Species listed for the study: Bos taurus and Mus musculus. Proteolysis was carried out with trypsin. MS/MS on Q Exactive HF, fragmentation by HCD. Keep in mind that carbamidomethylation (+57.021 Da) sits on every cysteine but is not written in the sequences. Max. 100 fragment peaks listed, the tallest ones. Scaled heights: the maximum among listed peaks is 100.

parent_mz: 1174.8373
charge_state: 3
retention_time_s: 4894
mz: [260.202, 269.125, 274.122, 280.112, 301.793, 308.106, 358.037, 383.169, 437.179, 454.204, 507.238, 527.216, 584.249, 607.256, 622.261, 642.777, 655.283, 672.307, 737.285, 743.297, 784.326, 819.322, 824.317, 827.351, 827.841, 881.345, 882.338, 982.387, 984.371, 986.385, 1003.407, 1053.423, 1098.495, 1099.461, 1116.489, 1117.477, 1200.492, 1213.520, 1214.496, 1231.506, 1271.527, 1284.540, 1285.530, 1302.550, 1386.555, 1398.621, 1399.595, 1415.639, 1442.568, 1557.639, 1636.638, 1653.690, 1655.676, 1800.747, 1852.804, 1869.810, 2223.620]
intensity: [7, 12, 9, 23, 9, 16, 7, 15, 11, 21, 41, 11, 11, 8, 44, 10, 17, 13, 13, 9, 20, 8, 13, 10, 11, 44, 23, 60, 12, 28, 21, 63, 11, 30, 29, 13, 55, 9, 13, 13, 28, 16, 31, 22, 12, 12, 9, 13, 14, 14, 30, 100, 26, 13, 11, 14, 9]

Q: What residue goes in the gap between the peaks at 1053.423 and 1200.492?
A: The distance between the peaks is 147.069, which fits the residue mass of phenylalanine (F), 147.068.

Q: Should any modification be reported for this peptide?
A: Yes. The peptide carries the following: deamidation on N11.

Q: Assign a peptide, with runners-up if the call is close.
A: QTFTGHESDIN[Deamidated]AICFFPNGNAFATGSDDATCR
Reliability: 95%
Alternatives: nothing close

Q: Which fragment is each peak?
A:
internal-PNG: 269.125
internal-IC: 274.122
internal-CF-CO: 280.112
internal-CF: 308.106
internal-PNGNA: 454.204
y4: 507.238
y10^2: 527.216
b11-H2O^2: 607.256
y5: 622.261
b12-H2O^2: 642.777
b6-NH3: 655.283
b6: 672.307
y6: 737.285
b7-NH3: 784.326
y7: 824.317
y16^2: 827.351
y8: 881.345
y9: 982.387
b9-NH3: 986.385
b9: 1003.407
y10: 1053.423
b10-H2O: 1098.495
b10-NH3: 1099.461
b10: 1116.489
b20-H2O^2: 1117.477
y11: 1200.492
b11-H2O: 1213.520
b11-NH3: 1214.496
b11: 1231.506
y12: 1271.527
b12-H2O: 1284.540
b12-NH3: 1285.530
b12: 1302.550
b13-NH3: 1398.621
b13: 1415.639
b14-H2O: 1557.639
y16-NH3: 1636.638
y16: 1653.690
y17: 1800.747
b16-NH3: 1852.804
b16: 1869.810

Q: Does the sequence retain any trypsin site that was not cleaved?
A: There are none.

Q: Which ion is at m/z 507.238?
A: That peak, m/z 507.238, is y4: the last 4 residues (ATCR), charge 1+.

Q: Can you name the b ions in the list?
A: b6, b9, b10, b11, b12, b13 and b16.